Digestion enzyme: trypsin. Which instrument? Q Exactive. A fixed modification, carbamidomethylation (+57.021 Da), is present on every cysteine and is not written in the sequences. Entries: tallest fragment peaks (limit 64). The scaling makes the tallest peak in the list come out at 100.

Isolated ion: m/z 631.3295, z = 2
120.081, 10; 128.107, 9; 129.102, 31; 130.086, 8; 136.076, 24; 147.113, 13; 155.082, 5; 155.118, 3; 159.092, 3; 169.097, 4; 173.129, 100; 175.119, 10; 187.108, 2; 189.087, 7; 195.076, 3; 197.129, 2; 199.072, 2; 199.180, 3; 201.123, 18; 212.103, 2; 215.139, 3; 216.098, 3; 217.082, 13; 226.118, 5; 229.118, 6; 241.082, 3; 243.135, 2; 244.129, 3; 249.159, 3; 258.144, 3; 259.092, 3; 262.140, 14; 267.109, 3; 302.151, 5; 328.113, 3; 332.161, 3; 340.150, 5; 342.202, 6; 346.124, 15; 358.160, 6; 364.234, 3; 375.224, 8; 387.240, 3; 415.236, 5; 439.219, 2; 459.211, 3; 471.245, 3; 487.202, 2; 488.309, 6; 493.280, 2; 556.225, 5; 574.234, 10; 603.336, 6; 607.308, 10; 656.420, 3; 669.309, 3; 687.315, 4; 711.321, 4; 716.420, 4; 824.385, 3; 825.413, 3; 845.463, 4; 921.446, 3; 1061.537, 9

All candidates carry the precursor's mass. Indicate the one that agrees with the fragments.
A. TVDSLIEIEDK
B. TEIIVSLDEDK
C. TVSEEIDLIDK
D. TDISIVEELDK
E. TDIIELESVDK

C fits best. b and y ions that find a matching peak: 4 for A, 2 for B, 9 for C, 5 for D and 3 for E.

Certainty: 0.99
Identified fragments: [(173.129, "a2"), (129.102, "y1-H2O"), (201.123, "b2"), (346.124, "int(SEE)"), (262.140, "y2"), (147.113, "y1"), (217.082, "int(SE)"), (1061.537, "y9"), (375.224, "y3"), (130.086, "y1-NH3"), (189.087, "int(SE-CO)"), (358.160, "int(EID)"), (229.118, "int(ID)"), (603.336, "y5"), (342.202, "int(IDL)"), (488.309, "y4"), (340.150, "int(EID-H2O)"), (845.463, "y7"), (169.097, "int(VS-H2O)"), (716.420, "y6"), (459.211, "int(SEEI)"), (244.129, "y2-H2O"), (328.113, "int(SEE-H2O)"), (215.139, "int(EI-CO)"), (471.245, "int(EIDL)"), (241.082, "int(EE-H2O)"), (259.092, "int(EE)"), (243.135, "int(EI)"), (199.072, "int(SE-H2O)"), (187.108, "int(VS)"), (487.202, "int(EEID)")]